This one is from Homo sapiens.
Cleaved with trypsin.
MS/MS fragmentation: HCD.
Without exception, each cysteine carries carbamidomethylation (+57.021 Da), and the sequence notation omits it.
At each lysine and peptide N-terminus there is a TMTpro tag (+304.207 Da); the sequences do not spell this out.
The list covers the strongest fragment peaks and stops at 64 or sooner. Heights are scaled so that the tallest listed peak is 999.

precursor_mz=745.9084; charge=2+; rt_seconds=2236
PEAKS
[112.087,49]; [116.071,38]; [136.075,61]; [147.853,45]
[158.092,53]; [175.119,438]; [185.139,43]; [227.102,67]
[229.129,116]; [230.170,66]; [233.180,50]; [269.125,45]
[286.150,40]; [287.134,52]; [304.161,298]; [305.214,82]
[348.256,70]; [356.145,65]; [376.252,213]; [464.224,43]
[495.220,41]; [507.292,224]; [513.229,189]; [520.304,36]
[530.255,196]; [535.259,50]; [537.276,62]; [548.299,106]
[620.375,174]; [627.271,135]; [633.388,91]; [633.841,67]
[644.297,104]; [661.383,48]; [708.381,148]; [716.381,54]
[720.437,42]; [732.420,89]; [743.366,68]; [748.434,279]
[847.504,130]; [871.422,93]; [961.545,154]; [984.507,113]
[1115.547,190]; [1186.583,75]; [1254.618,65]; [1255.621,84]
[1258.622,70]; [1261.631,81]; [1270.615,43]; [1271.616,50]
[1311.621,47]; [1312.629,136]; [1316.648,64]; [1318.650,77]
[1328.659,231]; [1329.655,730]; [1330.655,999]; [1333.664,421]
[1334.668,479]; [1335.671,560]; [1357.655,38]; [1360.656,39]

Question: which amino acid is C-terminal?
Arginine [R].

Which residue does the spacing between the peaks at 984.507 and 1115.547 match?
The interval measures 131.040 and matches methionine (M), residue mass 131.040.

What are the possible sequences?
AMLQVNPEER
Conf.: highly likely, 90%

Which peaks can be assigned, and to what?
112.087 -> imm R-NH3, 158.092 -> y1-NH3, 175.119 -> y1, 286.150 -> y2-H2O, 287.134 -> y2-NH3, 304.161 -> y2, 305.214 -> tag ion, 348.256 -> a1, 356.145 -> internal PEE, 376.252 -> b1, 507.292 -> b2, 513.229 -> y4-NH3, 530.255 -> y4, 620.375 -> b3, 627.271 -> y5-NH3, 644.297 -> y5, 720.437 -> a4, 743.366 -> y6, 748.434 -> b4, 847.504 -> b5, 871.422 -> y7, 961.545 -> b6, 984.507 -> y8, 1115.547 -> y9

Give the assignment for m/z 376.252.
The peak at m/z 376.252 is b1: the first residue (A), charge 1+.